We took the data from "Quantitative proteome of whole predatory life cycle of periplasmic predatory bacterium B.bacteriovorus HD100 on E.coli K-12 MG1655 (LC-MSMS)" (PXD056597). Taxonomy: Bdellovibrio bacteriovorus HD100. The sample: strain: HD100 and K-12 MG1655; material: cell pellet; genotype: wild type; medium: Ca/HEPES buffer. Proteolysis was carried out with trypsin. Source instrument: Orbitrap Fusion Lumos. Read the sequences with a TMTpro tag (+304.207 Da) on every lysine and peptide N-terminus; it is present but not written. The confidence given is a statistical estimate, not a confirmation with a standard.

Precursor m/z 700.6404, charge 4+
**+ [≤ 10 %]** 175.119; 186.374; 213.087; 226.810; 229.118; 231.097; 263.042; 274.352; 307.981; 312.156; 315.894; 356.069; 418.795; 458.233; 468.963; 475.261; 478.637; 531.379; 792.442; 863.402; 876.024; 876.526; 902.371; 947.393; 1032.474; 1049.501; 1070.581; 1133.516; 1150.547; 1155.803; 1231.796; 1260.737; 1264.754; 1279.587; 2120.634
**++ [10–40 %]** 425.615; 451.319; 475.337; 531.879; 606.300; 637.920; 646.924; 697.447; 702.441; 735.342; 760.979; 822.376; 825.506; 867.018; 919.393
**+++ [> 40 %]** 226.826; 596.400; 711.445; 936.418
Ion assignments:
175.119: y(1)
213.087: int. ET-H2O
229.118: int. EV
231.097: int. ET
418.795: b(2)^2+
458.233: y(4)-NH3
475.261: y(4)
475.337: b(3)^2+
531.879: b(4)^2+
596.400: b(5)^2+
606.300: y(5)
637.920: b(6)-H2O^2+
646.924: b(6)^2+
702.441: b(7)-H2O^2+
711.445: b(7)^2+
735.342: y(6)
760.979: b(8)^2+
822.376: y(7)
825.506: b(9)^2+
867.018: b(10)-H2O^2+
876.024: b(10)^2+
919.393: y(8)-NH3
936.418: y(8)
1032.474: y(9)-NH3
1049.501: y(9)
1133.516: y(10)-NH3
1150.547: y(10)
1279.587: y(11)
Leading candidate: KVLLETEVETLNSEMNSVR, 0.99
PTMs: only the fixed ones
Elemental formula: C108[13C]14H209N27[15N]4O40S
Monoisotopic mass: 2798.5345 Da
Precursor error: -0.7 ppm
Backbone bonds with an ion: 15 of 18
Protein's organism: Bdellovibrio bacteriovorus
Precursor neutral mass: 2798.532 Da
Order not shown by the fragments: K1-V2, N16-V18